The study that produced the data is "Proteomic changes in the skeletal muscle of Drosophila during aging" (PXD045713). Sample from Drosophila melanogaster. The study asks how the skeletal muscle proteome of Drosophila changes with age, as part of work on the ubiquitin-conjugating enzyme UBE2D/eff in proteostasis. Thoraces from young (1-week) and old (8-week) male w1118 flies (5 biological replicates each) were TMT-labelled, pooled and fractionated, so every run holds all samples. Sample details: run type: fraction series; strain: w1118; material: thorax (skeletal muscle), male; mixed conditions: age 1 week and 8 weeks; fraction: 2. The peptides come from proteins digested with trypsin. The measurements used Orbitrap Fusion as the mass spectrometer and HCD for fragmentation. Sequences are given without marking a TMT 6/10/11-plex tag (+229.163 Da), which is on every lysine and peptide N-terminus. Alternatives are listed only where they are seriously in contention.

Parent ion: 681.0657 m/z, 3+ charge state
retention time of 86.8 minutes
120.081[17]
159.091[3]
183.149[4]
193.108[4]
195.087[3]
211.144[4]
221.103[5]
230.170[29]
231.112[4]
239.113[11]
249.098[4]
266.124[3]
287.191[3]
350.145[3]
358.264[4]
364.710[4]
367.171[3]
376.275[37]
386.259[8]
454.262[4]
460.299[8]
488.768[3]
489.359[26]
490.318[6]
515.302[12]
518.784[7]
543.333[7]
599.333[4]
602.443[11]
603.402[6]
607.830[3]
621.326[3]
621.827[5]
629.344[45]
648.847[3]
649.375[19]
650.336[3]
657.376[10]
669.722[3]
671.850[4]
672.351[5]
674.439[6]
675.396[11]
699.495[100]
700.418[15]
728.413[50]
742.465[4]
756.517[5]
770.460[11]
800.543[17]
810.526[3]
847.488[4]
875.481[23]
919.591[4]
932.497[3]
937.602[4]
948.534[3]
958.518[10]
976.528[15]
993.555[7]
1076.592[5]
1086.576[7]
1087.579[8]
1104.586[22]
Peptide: GVENVFTQHTPLLK
Probability: 99%
Modifications: only the fixed ones
Calculated monoisotopic mass: 2040.1774 Da
Precursor mass error: -1.0 ppm
Share of listed intensity explained: 79%
Cleavages seen: 13 of 13
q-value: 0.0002
Species: Drosophila melanogaster
Observed mass: 2040.175 Da
Stretches of unproven order: none
Explained peaks:
120.08  imm. F
183.15  PL-CO internal
211.14  PL internal
221.10  HT-H2O internal
230.17  cleaved tag
239.11  HT internal
266.12  QH internal
287.19  b1
358.26  a2
367.17  TQH internal
376.28  y1
386.26  b2
460.30  y6-H2O++
489.36  y2
515.30  b3
602.44  y3
621.33  b9++
629.34  b4
671.85  b10++
672.35  b10++ isotope
675.40  precursor-NH3+++
699.50  y4
700.42  a5
728.41  b5
800.54  y5
847.49  a6
875.48  b6
919.59  y6-H2O
937.60  y6
948.53  a7
958.52  b7-H2O
976.53  b7
1076.59  a8
1086.58  b8-H2O
1087.58  b8-H2O isotope
1104.59  b8